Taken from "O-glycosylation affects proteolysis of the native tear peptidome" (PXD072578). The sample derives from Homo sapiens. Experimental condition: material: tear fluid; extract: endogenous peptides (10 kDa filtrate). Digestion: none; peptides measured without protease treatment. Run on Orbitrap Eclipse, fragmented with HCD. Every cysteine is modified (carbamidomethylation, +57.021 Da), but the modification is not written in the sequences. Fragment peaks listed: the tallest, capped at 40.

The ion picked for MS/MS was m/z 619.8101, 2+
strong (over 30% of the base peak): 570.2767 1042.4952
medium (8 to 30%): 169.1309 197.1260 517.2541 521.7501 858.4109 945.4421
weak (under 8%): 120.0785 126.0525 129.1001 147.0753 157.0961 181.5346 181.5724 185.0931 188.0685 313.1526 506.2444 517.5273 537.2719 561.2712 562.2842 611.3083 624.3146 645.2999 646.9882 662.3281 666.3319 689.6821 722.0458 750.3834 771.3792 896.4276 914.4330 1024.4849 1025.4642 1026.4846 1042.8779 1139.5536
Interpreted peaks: imm. F at 120.0785 | y1+ at 147.0753 | internal PS-CO at 157.0961 | a2+ at 169.1309 | internal PS at 185.0931 | b2+ at 197.1260 | y9++ at 521.7501 | y4+ at 537.2719 | y10-H2O++ at 561.2712 | y10++ at 570.2767 | y5+ at 624.3146 | internal PSSFSR at 662.3281 | y6+ at 771.3792 | y7+ at 858.4109 | y8+ at 945.4421 | y9-H2O+ at 1024.4849 | y9-NH3+ at 1025.4642 | y9+ at 1042.4952 | y10+ at 1139.5536
Candidate sequences: {"VPPSSFSRFSQ": "very strong, 99%"}
Mods: none
Precursor mass error: -2.8 ppm
Cleavages seen: 8 of 10
From protein: Opiorphin prepropeptide (OPRPN, Q99935)
Protein positions: 70-80
Order not shown by the fragments: R8-S10